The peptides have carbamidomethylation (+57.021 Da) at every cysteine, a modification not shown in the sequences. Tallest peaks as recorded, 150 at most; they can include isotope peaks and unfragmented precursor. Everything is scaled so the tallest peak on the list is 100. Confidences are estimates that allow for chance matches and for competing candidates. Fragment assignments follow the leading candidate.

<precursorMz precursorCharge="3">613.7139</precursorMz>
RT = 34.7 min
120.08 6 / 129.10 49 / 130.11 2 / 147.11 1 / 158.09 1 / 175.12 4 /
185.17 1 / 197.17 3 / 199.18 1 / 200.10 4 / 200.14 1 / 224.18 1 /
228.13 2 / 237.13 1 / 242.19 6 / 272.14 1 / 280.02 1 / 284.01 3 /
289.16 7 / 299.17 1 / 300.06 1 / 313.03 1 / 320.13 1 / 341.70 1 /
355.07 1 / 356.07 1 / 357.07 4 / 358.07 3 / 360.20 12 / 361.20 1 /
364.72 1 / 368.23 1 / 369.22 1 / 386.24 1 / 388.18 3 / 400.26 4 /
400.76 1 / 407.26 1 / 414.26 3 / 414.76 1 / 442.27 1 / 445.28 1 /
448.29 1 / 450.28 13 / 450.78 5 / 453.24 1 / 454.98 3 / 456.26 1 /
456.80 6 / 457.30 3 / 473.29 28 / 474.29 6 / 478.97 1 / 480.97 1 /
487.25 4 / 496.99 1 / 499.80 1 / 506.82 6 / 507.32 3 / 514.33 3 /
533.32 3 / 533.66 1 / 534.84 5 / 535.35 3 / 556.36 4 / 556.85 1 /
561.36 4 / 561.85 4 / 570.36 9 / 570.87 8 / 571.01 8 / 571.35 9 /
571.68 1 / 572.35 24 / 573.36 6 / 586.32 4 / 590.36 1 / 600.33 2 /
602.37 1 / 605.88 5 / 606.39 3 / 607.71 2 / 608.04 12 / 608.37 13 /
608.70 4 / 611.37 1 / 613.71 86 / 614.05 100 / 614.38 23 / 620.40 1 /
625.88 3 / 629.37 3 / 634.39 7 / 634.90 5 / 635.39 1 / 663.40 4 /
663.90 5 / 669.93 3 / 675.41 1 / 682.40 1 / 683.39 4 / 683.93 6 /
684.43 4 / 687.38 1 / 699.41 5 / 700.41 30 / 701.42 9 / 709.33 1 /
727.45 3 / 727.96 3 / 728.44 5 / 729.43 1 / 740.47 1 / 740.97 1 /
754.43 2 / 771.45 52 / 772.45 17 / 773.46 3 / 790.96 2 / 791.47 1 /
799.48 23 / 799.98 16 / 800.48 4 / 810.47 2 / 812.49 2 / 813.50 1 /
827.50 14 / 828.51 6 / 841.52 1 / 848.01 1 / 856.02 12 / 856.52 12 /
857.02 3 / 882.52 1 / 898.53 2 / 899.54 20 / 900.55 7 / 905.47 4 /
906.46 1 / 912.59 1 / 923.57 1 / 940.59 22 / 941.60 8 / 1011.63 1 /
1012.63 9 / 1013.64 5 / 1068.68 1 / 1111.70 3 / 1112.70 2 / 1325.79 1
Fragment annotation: 158.09 y1-17; 175.12 y1; 200.10 internal AQ; 200.14 internal KA; 224.18 b2-18; 228.13 internal QV; 242.19 b2; 272.14 y3-17; 289.16 y3; 299.17 internal AQV; 360.20 y4; 361.20 y4+i; 364.72 b7(2+); 368.23 b4-18; 386.24 b4; 388.18 internal GSKD; 414.26 b8(2+); 414.76 b8(2+)+i; 442.27 internal KDVV; 450.28 y9(2+); 450.78 y9(2+)+i; 456.26 y5-17; 473.29 y5; 474.29 y5+i; 506.82 y10(2+); 507.32 y10(2+)+i; 514.33 b5; 533.32 y16(3+); 533.66 y16(3+)+i; 534.84 b10(2+); 535.35 b10(2+)+i; 556.36 y11(2+); 556.85 y11(2+)+i; 561.36 b11-18(2+); 561.85 b11-18(2+)+i; 570.36 b11(2+); 570.87 b11(2+)+i; 571.01 y17(3+); 571.35 y17(3+)+i; 572.35 y6; 573.36 y6+i; 605.88 y12(2+); 606.39 y12(2+)+i; 607.71 precursor-18(3+); 608.04 precursor-17(3+); 608.37 precursor-17(3+)+i; 608.70 precursor-17(3+)+2i; 613.71 precursor(3+); 614.05 precursor(3+)+i; 614.38 precursor(3+)+2i; 625.88 b12-17(2+); 629.37 b6; 634.39 b12(2+); 634.90 b12(2+)+i; 663.40 y13(2+); 663.90 y13(2+)+i; 675.41 b13-17(2+); 683.39 y7-17; 683.93 b13(2+); 684.43 b13(2+)+i; 700.41 y7; 701.42 y7+i; 727.45 y14(2+); 727.96 y14(2+)+i; 728.44 b7; 729.43 b7+i; 740.47 b14(2+); 740.97 b14(2+)+i; 754.43 y8-17; 771.45 y8; 772.45 y8+i; 773.46 y8+2i; 790.96 y16-17(2+); 791.47 y16-17(2+)+i; 799.48 y16(2+); 799.98 y16(2+)+i; 800.48 y16(2+)+2i; 810.47 b8-17; 827.50 b8; 856.02 y17(2+); 856.52 y17(2+)+i; 857.02 y17(2+)+2i; 882.52 y9-17; 899.54 y9; 900.55 y9+i; 912.59 a9; 940.59 b9; 941.60 b9+i; 1012.63 y10; 1013.64 y10+i; 1068.68 b10; 1111.70 y11; 1112.70 y11+i; 1325.79 y13
Interpretation: KLGSKDVVIKAQVLAGGR
Probability correct: 99%
Next best: none
Modified residues: none | Theoretical neutral mass: 1838.1102 Da | Mass error: +5.3 ppm | Explained intensity: 83% | Organism: Homo sapiens | Precursor neutral mass: 1838.120 Da

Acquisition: Sample origin: Homo sapiens. The protein sample was treated with trypsin for digestion. Fragmented by HCD.